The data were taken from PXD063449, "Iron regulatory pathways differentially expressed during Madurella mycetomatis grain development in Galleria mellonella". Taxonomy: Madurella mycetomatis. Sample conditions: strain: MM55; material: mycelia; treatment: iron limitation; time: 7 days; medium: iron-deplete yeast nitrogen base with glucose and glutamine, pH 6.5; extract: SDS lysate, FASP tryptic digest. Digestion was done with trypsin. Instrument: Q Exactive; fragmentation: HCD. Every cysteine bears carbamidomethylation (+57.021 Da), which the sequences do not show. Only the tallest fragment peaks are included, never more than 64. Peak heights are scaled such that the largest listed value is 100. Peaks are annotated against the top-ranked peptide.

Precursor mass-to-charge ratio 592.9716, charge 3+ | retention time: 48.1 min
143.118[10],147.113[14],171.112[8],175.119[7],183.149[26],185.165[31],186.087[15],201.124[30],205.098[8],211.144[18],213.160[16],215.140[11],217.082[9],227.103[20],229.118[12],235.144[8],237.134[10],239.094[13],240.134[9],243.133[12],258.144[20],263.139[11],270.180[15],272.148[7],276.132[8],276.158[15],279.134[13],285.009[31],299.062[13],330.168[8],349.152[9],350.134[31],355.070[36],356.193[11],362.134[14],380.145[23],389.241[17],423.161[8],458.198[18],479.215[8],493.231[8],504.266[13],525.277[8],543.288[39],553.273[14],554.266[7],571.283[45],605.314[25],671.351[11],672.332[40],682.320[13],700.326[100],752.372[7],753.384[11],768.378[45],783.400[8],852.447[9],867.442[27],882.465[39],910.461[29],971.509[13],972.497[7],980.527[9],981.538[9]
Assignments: y1 at 147.113 | y2 at 276.158 | y3 at 389.241 | y4 at 504.266 | y5 at 605.314 | y6 at 768.378 | y7 at 867.442 | y8 at 980.527 | b4 at 458.198 | b5 at 571.283 | b6 at 700.326 | b8 at 910.461 | y2-H2O at 258.144 | b5-H2O at 553.273 | b6-H2O at 682.320 | a5 at 543.288 | a6 at 672.332 | a8 at 882.465 | int(TDI) at 330.168 | int(YTD-H2O) at 362.134 | int(YTD) at 380.145 | int(VYTD) at 479.215 | int(YTDI) at 493.231 | y8 iso1 at 981.538
Best candidate: ERDGLEPLVYTDIEK (99%)
Mods: none | Chemical formula: C78H125N19O28 | Precursor error: -0.7 ppm | Matched intensity: 52% | Protein: Tyrosine--tRNA ligase (MMYC01_207742, A0A175VWQ8) | Location: 285-299